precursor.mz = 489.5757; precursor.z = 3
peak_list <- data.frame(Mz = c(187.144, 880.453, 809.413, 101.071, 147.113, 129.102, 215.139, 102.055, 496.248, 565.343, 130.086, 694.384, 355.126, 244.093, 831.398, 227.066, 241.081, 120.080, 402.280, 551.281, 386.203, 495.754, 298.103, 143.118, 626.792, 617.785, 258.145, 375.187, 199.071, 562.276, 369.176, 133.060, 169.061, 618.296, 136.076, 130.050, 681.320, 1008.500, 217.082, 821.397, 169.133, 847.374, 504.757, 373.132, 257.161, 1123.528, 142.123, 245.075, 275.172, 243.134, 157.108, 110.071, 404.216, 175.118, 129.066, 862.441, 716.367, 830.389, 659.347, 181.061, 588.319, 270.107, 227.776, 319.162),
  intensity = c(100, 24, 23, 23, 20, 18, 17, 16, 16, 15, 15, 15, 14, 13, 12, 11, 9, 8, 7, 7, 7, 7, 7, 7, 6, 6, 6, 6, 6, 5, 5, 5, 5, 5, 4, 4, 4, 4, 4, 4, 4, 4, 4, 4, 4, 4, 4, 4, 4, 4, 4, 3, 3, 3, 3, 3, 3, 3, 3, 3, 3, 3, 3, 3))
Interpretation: TLEDQAN(+0.98)EYRVK
Reliability: 99%
PTMs: deamidation on N7
Calculated mass: 1465.7049 Da
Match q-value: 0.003
Protein's organism: Mus musculus
Observed mass: 1465.705 Da
Order taken from the database: T1-L2, R10-V11
Ion assignments: Q immonium at 101.071 | E immonium at 102.055 | y1-18 at 129.102 | y1-17 at 130.086 | Y immonium at 136.076 | y1 at 147.113 | a2 at 187.144 | b2 at 215.139 | int(ED-28) at 217.082 | int(ED-18) at 227.066 | int(LE) at 243.134 | int(DQ) at 244.093 | int(ED) at 245.075 | int(EDQ-18) at 355.126 | int(EDQ) at 373.132 | y3 at 402.280 | y8-18(2+) at 495.754 | y8-17(2+) at 496.248 | y8(2+) at 504.757 | y9(2+) at 562.276 | y4 at 565.343 | y10-18(2+) at 617.785 | y10(2+) at 626.792 | y5 at 694.384 | y6 at 809.413 | y7-18 at 862.441 | y7 at 880.453 | y8 at 1008.500 | y9 at 1123.528

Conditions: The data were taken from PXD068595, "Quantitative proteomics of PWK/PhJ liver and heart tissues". The sample was prepared from Mus musculus. The sample: strain: PWK/PhJ; material: heart. Cleavage enzyme: trypsin. Instrument: Orbitrap Exploris 480 (fragmentation by HCD).